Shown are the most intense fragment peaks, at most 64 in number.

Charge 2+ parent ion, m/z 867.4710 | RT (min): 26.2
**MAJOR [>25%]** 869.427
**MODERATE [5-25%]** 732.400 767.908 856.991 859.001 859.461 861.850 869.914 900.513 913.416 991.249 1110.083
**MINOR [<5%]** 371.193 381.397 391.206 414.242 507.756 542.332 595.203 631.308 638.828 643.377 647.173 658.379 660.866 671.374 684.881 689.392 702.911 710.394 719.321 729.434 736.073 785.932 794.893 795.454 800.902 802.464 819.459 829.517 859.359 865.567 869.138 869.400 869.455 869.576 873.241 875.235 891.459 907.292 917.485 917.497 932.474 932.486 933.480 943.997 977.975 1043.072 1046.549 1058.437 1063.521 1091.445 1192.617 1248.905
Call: AKDVKFGADARALMLQ
Match probability: 0.90
Modified residues: none | Error: -1.1 ppm | Cleavages seen: 8 of 15 | Precursor neutral mass: 1732.927 Da | Order not fixed by the main ion series: A1-K2, G7-A8, A10-L13, M14-Q16
Fragment assignments:
- y14++, 767.908
- b5+, 542.332
- y7+, 802.464
- y13++, 710.394
- b6+, 689.392
- y8+, 917.485
- y12++, 660.866
- b15-NH3++, 785.932
- y11+, 1192.617
- y3+, 391.206
- b9+, 932.486

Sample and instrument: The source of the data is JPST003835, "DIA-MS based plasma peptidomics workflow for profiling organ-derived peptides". The sample comes from Mus musculus. The sample: material: liver; extract: endogenous peptide extract. A protease was not used on the sample before the peptides were measured. Recorded on timsTOF HT.